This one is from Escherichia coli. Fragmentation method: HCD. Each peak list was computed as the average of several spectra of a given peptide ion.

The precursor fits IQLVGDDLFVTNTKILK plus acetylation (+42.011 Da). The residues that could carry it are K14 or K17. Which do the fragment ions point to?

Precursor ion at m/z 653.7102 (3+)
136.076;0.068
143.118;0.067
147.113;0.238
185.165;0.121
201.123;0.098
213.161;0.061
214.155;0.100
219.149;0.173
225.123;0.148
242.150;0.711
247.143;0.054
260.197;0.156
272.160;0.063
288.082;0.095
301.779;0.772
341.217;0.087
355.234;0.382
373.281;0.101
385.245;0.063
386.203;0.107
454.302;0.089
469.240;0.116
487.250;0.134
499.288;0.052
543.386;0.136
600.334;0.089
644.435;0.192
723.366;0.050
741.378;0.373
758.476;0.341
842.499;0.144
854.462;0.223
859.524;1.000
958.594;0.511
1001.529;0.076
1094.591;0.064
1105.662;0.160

Fits K14, not K17: y1+ at 147.113, y2+ at 260.197 and y3+ at 373.281. The peptide is IQLVGDDLFVTNTK[Acetyl]ILK; the site is K14.

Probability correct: 0.99
Assignments: 143.118 [K(ac) immonium] | 147.113 [y1+] | 185.165 [internal-LV-CO] | 201.123 [internal-VT] | 213.161 [internal-LV] | 214.155 [a2+] | 219.149 [internal-FV-CO] | 225.123 [b2-NH3+] | 242.150 [b2+] | 247.143 [internal-FV] | 260.197 [y2+] | 272.160 [internal-TK[Acetyl]] | 288.082 [internal-GDD] | 341.217 [internal-QLV] | 355.234 [b3+] | 373.281 [y3+] | 385.245 [internal-TK[Acetyl]I] | 386.203 [internal-NTK[Acetyl]] | 454.302 [b4+] | 487.250 [internal-TNTK[Acetyl]] | 499.288 [internal-NTK[Acetyl]I] | 543.386 [y4+] | 644.435 [y5+] | 723.366 [b7-H2O+] | 741.378 [b7+] | 758.476 [y6+] | 842.499 [y7-NH3+] | 854.462 [b8+] | 859.524 [y7+] | 958.594 [y8+] | 1001.529 [b9+] | 1105.662 [y9+]